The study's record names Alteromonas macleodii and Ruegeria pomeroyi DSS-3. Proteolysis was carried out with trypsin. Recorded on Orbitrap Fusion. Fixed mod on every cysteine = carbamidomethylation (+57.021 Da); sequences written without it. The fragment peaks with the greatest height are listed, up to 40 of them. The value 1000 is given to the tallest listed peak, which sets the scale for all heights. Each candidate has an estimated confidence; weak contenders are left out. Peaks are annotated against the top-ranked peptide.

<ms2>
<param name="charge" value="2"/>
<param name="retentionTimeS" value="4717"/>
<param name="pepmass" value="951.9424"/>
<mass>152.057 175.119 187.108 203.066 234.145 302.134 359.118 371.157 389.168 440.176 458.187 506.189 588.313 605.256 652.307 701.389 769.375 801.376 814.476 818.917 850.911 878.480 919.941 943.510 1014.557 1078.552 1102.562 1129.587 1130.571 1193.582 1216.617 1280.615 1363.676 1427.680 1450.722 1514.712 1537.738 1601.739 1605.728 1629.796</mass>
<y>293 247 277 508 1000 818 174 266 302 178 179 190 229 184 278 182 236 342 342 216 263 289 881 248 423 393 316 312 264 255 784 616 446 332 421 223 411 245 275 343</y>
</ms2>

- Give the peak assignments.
  234.145 = y2 | 652.307 = y5 | 878.480 = y7 | 1078.552 = y9 | 1193.582 = y10 | 1280.615 = y11 | 1427.680 = y12 | 1514.712 = y13 | 1601.739 = y14 | 801.376 = y14++ | 850.911 = y15++ | 203.066 = b2 | 302.134 = b3 | 389.168 = b4 | 588.313 = y5-CH4SO | 701.389 = y6-CH4SO | 814.476 = y7-CH4SO | 1014.557 = y9-CH4SO | 1129.587 = y10-CH4SO | 1216.617 = y11-CH4SO | 1363.676 = y12-CH4SO | 1450.722 = y13-CH4SO | 1537.738 = y14-CH4SO | 769.375 = y14-CH4SO++ | 818.917 = y15-CH4SO++ | 371.157 = b4-H2O | 458.187 = b5-H2O | 605.256 = b6-H2O | 1605.728 = b15-CH4SO | 919.941 = prec-CH4SO++ | 187.108 = internal-VS

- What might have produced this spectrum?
  SDVSSFSDAELLRM(+15.99)DSK
Certainty: confident, 99%

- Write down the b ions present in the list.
  b2, b3 and b4.